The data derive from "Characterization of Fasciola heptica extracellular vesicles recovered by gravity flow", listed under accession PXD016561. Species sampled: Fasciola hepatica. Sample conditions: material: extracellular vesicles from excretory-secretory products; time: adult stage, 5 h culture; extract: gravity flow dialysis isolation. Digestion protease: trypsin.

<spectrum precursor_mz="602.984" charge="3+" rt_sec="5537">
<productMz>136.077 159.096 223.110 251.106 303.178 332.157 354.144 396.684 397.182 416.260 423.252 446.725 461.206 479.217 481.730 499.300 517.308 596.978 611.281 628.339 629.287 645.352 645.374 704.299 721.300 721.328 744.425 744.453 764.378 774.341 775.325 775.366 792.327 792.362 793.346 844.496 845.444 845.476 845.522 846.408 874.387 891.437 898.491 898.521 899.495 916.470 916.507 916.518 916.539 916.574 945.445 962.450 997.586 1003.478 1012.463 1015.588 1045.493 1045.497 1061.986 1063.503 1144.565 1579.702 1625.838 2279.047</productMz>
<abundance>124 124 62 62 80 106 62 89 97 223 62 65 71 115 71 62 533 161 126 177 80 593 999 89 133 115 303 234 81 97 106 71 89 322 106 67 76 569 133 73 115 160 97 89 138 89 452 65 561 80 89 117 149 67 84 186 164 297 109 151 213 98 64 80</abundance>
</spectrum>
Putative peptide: YSVEQNAVATVQTLQR
Match confidence: 99%
Not ruled out: -
Modified residues: none; Formula: C77H127N23O27; Theoretical neutral mass: 1805.9272 Da; Bond coverage: 11 of 15; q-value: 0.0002; Protein match: Fructose-bisphosphate aldolase (D915_004403, A0A4E0RDG5); Position in protein: 248-263; Species: Fasciola hepatica; Order taken from the database: Y1-S2, V3-E4, Q5-N6, Q15-R16
Peak annotations: y2+ +QR at 303.178, y3+ +L at 416.260, y4+ +T at 517.308, y5+ +Q at 645.374, y6+ +V at 744.425, y7+ +T at 845.476, y7++ at 423.252, y8+ +A at 916.518, y9+ +V at 1015.588, b2+ +YS at 251.106, b4+ +VE at 479.217, b6+ +QN at 721.328, b7+ +A at 792.362, b8+ +V at 891.437, b9+ +A at 962.450, b10+ +T at 1063.503, y4-H2O+ at 499.300, y5-NH3+ at 628.339, y8-H2O+ at 898.521, y8-NH3+ at 899.495, y9-H2O+ at 997.586, y15-H2O+ at 1625.838, b3-H2O+ at 332.157, b4-H2O+ at 461.206, b6-NH3+ at 704.299, b7-H2O+ at 774.341, b7-NH3+ at 775.325, b8-NH3+ at 874.387, b9-NH3+ at 945.445, b10-H2O+ at 1045.493, b11-H2O+ at 1144.565, a2+ at 223.110, precursor-H2O+++ at 596.978, Imm-Y at 136.077